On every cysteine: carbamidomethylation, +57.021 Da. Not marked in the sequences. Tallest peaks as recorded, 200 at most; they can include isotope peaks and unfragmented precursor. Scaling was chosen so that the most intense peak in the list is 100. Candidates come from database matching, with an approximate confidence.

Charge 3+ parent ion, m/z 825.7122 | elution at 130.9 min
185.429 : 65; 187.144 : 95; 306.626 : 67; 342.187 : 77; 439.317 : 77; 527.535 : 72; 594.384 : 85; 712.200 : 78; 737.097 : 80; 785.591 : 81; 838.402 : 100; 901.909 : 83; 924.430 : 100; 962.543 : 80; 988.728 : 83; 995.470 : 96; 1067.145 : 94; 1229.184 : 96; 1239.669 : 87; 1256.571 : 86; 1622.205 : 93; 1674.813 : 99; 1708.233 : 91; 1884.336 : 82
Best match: TLQEDFDELQFNASPEEFTSK, 60%
Observed mass: 2474.115 Da
Labelled peaks: 187.144 (a2) | 924.430 (y8) | 995.470 (y9) | 1256.571 (y11)

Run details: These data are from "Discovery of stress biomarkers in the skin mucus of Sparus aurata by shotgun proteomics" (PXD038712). The biological material was derived from Sparus aurata. The sample: material: skin mucus; treatment: hypoxia. Digestion protease: trypsin. Acquisition instrument: Q Exactive.